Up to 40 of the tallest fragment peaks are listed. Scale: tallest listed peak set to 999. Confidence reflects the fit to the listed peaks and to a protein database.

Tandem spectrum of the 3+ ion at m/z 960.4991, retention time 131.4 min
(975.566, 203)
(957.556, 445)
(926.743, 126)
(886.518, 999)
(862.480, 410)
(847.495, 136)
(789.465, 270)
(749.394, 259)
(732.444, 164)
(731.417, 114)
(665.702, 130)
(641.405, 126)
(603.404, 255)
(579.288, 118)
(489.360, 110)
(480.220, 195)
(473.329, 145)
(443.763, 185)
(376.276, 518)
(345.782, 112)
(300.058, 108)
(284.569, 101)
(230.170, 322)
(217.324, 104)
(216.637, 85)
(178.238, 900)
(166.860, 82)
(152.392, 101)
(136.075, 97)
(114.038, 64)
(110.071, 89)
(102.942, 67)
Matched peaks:
376.28: y1 +K[+229.1629]
489.36: y2 +L
603.40: y3 +N
732.44: y4 +E
789.47: y5 +G
886.52: y6 +P
443.76: y6^2
957.56: y7 +A
480.22: b4
579.29: b5 +V
749.39: b7 +LG
862.48: b8 +I
975.57: b9 +L
110.07: Imm-H
230.17: intact tag
Proposed sequence: HNVEVLGILSDDVETDSVAPGENLK[+229.1629] (0.99)
Mods: a TMT 6/10/11-plex tag on K25
Calculated monoisotopic mass: 2878.4763 Da
Share of listed intensity explained: 64%
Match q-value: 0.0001
Taxon: Felis catus
Measured neutral mass: 2878.475 Da
Order not fixed by the main ion series: H1-E4, L6-G7, S10-V18

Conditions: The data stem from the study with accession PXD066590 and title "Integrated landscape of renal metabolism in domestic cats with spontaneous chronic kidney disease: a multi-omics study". This one is from Felis catus. The sample: material: kidney medulla. The protein sample was treated with trypsin for digestion. Mass spectrometer: Orbitrap Fusion Lumos.